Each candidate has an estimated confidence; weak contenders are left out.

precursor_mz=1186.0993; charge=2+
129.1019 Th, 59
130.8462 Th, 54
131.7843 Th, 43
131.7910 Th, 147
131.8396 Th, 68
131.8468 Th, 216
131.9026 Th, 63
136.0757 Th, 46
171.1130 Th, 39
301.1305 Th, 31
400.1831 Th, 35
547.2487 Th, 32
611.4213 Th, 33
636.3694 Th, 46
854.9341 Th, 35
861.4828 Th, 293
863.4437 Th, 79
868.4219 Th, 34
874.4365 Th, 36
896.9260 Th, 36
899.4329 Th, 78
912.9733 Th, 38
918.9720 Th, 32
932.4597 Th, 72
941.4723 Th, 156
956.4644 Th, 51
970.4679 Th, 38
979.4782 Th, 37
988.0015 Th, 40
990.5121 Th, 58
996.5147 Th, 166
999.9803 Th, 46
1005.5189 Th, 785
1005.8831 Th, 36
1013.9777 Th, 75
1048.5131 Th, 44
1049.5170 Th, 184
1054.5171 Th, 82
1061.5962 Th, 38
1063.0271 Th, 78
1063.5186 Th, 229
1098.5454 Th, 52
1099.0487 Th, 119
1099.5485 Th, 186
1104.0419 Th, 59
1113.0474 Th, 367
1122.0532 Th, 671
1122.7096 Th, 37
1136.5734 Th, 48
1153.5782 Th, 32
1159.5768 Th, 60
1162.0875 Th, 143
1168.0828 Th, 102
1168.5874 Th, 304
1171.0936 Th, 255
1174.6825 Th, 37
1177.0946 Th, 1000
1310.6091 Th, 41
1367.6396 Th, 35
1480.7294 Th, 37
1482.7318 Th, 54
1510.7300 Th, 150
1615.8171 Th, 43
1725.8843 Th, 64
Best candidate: unknown
Neutral mass: 2370.184 Da

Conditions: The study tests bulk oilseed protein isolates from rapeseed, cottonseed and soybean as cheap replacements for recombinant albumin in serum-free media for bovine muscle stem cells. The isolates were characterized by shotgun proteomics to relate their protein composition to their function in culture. Alkaline extraction (pH 12.5), acid precipitation (pH 4.5), resolubilization at pH 7.2, 3 kDa ultrafiltration; DTT/IAA, S-trap trypsin digestion; nanoLC C18 100-min gradient, Orbitrap Exploris 480 DDA. Experimental condition: organism: Brassica napus; material: rapeseed protein isolate; extract: alkaline extraction, acid precipitation, soluble at pH 7.2, ultrafiltration 3 kDa. Cleaved with trypsin. Acquisition: HCD on Orbitrap Exploris 480.